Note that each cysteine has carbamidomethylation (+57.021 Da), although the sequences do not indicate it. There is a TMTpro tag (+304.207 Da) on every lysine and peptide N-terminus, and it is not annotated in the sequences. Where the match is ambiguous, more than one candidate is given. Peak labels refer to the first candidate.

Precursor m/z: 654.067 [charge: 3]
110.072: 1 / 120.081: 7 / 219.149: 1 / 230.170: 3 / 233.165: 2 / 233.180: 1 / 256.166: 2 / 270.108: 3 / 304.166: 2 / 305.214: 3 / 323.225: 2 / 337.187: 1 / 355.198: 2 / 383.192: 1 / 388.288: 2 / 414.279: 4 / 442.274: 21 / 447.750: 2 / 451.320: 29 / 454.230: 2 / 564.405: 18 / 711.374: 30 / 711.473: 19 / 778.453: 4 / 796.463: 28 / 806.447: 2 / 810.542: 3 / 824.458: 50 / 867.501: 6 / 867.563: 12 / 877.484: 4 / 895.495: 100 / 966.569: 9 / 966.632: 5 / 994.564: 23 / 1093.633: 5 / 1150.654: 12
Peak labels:
451.320: y1
564.405: y2
711.473: y3
810.542: y4
867.563: y5
966.632: y6
442.274: b1
711.374: b4
824.458: b5
895.495: b6
994.564: b7
1093.633: b8
1150.654: b9
806.447: b5-18
877.484: b6-18
414.279: a1
796.463: a5
867.501: a6
966.569: a7
256.166: VVG internal
270.108: PDG internal
304.166: GVF internal
383.192: PDGL internal
454.230: PDGLA internal
110.072: Imm-H
120.081: Imm-F
305.214: cleaved tag
Likeliest peptide: HPDGLAVVGVFLK (0.99)
PTMs: only the fixed ones | Elemental formula: C80[13C]14H152N18[15N]4O22 | Explained intensity: 95% | Cleavages seen: 10 of 12 | Species: Python bivittatus | Order taken from the database: P2-G4

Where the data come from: The sample comes from Python bivittatus. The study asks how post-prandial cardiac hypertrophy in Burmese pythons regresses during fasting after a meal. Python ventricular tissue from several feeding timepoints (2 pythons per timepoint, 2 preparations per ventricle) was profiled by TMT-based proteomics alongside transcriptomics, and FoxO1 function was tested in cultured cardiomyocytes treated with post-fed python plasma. Experimental condition: material: heart ventricle tissue; mixed: pooled feeding timepoints (TMT multiplex). Digest: trypsin. Source instrument: Q Exactive HF-X. The peak lists were processed by MaxQuant, which moves fragments of known charge to their 1+ m/z.